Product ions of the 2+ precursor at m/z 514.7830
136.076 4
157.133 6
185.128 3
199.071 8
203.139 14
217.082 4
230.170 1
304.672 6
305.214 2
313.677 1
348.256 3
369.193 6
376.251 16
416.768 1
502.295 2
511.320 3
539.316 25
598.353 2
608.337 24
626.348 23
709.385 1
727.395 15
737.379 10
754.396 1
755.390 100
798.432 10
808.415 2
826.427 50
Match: [TMTpro]-AYSEALA - very strong
Mods: a TMTpro tag on the N-terminus
Formula: C40[13C]7H74N8[15N]2O15
Calculated monoisotopic mass: 1027.5511 Da
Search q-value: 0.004
Observed mass: 1027.551 Da
Order not fixed by the main ion series: L6-A7
What each peak is: y2 203.139, b1 376.251, b2 539.316, b3 626.348, b4 755.390, b5 826.427, y2-H2O 185.128, b3-H2O 608.337, b4-H2O 737.379, b5-H2O 808.415, a1 348.256, a2 511.320, a3 598.353, a4 727.395, a5 798.432, int. SE-H2O 199.071, int. SE 217.082, imm(Y) 136.076, intact tag 305.214

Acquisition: This one is from Mus musculus. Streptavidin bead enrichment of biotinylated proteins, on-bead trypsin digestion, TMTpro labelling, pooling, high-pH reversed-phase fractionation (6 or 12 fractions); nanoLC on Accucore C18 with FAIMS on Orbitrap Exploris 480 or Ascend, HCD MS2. Recorded for this sample: extract: streptavidin-enriched biotinylated proteins; fraction: fraction 3. The digest was prepared with trypsin. Fragment ions were generated by HCD.